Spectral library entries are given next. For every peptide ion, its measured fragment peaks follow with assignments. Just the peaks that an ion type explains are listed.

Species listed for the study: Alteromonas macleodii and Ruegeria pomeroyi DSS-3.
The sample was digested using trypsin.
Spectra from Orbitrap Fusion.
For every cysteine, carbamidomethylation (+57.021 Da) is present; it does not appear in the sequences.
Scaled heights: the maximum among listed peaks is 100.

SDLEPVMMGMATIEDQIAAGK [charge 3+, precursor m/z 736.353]
(169.133, 62) "int PV-28"; (175.071, 15) "a2"
(186.123, 13) "y2-18"; (187.144, 34) "int TI-28"
(189.070, 13) "int MG"; (197.128, 76) "int PV"
(203.066, 43) "b2"; (204.134, 57) "y2"
(215.139, 32) "int TI"; (216.098, 14) "int DQ-28"
(243.134, 56) "int LE"; (244.093, 19) "int DQ"
(275.171, 62) "y3"; (288.157, 13) "a3"
(316.150, 72) "b3"; (320.109, 20) "int MMG"
(328.168, 55) "int PVM"; (346.208, 81) "y4"
(355.126, 14) "int EDQ-18"; (373.134, 22) "int EDQ"
(417.200, 13) "a4"; (445.194, 33) "b4"
(459.209, 13) "int PVMM"; (459.294, 23) "y5"
(516.231, 18) "int PVMMG"; (570.323, 13) "y6-17"
(587.350, 21) "y6"; (641.316, 12) "b6"
(647.267, 13) "int PVMMGM"; (702.377, 50) "y7"
(772.351, 14) "b7"; (813.413, 12) "y8-18"
(831.420, 100) "y8"; (944.504, 41) "y9"
(960.417, 23) "b9"; (1045.551, 35) "y10"
(1098.581, 12) "y11-18"; (1116.589, 24) "y11"
(1286.641, 12) "y13-18"; (1304.654, 17) "y13"
Probability: 0.99

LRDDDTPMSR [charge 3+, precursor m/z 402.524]
(158.092, 8) "y1-17"; (175.119, 45) "y1"
(201.105, 12) "int PM-28"; (229.100, 6) "int PM"
(245.124, 10) "y2-17"; (245.626, 42) "y4^2"
(253.166, 16) "b2-17"; (262.151, 31) "y2"
(270.192, 7) "b2"; (358.664, 5) "b6^2"
(375.180, 5) "y3-18"; (385.220, 6) "b3"
(393.191, 66) "y3"; (472.235, 7) "y4-18"
(473.218, 9) "y4-17"; (490.244, 100) "y4"
(500.245, 28) "b4"; (502.188, 6) "int RDDD"
(615.273, 92) "b5"; (698.309, 9) "b6-18"
(716.320, 12) "b6"
Probability: 0.99

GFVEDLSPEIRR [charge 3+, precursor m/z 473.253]
(173.128, 4) "int LS-28"; (175.119, 33) "y1"
(177.102, 100) "a2"; (199.108, 4) "int PE-28"
(201.123, 27) "int LS"; (205.097, 41) "b2"
(217.081, 3) "int ED-28"; (222.655, 6) "y3^2"
(227.067, 5) "int ED-18"; (227.102, 9) "int PE"
(229.118, 14) "int VE"; (245.077, 13) "int ED"
(304.165, 5) "b3"; (316.150, 3) "int DLS"
(327.190, 11) "y5-17^2"; (335.703, 28) "y5^2"
(340.152, 3) "int EDL-18"; (340.188, 3) "int PEI"
(344.145, 13) "int VED"; (358.160, 4) "int EDL"
(370.707, 3) "y6-17^2"; (379.219, 22) "y6^2"
(426.756, 4) "y7-18^2"; (427.280, 4) "y3-17"
(435.761, 76) "y7^2"; (444.303, 8) "y3"
(493.275, 44) "y8^2"; (496.290, 4) "int PEIR"
(548.791, 18) "y9-18^2"; (556.322, 4) "y4-17"
(557.796, 76) "y9^2"; (607.330, 57) "y10^2"
(653.372, 21) "y5-17"; (670.399, 16) "y5"
(740.404, 11) "y6-17"; (757.431, 7) "y6"
(853.489, 3) "y7-17"; (968.517, 5) "y8-17"
Probability: 0.99

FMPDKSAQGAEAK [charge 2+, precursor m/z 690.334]
(185.091, 8) "int PD-28"; (200.139, 4) "y2-18"
(201.122, 1) "y2-17"; (213.087, 14) "int PD"
(218.150, 25) "y2"; (244.130, 7) "int DK"
(251.121, 64) "a2"; (279.116, 13) "b2"
(329.145, 2) "int GAEA"; (329.181, 5) "y3-18"
(341.182, 19) "int PDK"; (347.193, 4) "y3"
(418.227, 2) "y4"; (428.212, 4) "int PDKS"
(445.240, 12) "y9^2"; (475.252, 11) "y5"
(502.755, 12) "y10^2"; (542.275, 8) "y11-18^2"
(542.768, 7) "y11-17^2"; (551.280, 100) "y11^2"
(585.298, 2) "y6-18"; (586.288, 2) "y6-17"
(603.309, 9) "y6"; (616.800, 12) "y12^2"
(627.312, 7) "int PDKSAQ"; (674.346, 16) "y7"
(743.365, 2) "y8-18"; (761.377, 37) "y8"
(889.472, 14) "y9"; (1004.500, 13) "y10"
(1083.545, 5) "y11-18"; (1101.551, 59) "y11"
Probability: 0.99

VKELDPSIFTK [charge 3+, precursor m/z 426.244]
(228.170, 30) "b2"; (230.150, 30) "y2-18"
(248.160, 88) "y2"; (298.176, 19) "y5^2"
(346.702, 52) "y6^2"; (357.212, 33) "b3"
(395.229, 100) "y3"; (486.257, 53) "int KELD"
(508.315, 41) "y4"; (585.322, 50) "b5"
(595.345, 58) "y5"; (692.396, 46) "y6"
Probability: 0.99

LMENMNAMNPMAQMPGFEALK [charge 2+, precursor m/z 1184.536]
(217.136, 11) "a2"; (244.092, 5) "int EN"
(245.131, 9) "b2"; (246.090, 8) "int NM"
(260.196, 5) "y2"; (261.090, 5) "int ME"
(302.149, 6) "int PGF"; (317.128, 8) "int MNA"
(331.233, 13) "y3"; (360.133, 4) "int NMN"
(374.177, 4) "b3"; (375.133, 11) "int MEN"
(428.196, 10) "int PMAQ"; (431.192, 16) "int PGFE"
(460.278, 8) "y4"; (488.218, 8) "b4"
(502.228, 11) "int PGFEA"; (506.172, 4) "int MENM"
(559.239, 5) "int PMAQM"; (615.316, 10) "int PGFEAL"
(619.260, 8) "b5"; (664.369, 5) "y6"
(716.275, 5) "b6-17"; (743.404, 6) "y7-18"
(761.419, 100) "y7"; (787.308, 10) "b7-17"
(804.338, 13) "b7"; (892.461, 26) "y8"
(918.350, 4) "b8-17"; (1003.503, 11) "y9-17"
(1020.518, 7) "y9"; (1049.420, 4) "b9"
(1091.559, 15) "y10"; (1222.596, 6) "y11"
(1319.650, 59) "y12"; (1433.694, 19) "y13"
(1564.723, 12) "y14"; (1565.721, 13) "y14 13C"
(1635.765, 6) "y15"; (1749.822, 7) "y16"
Probability: 0.99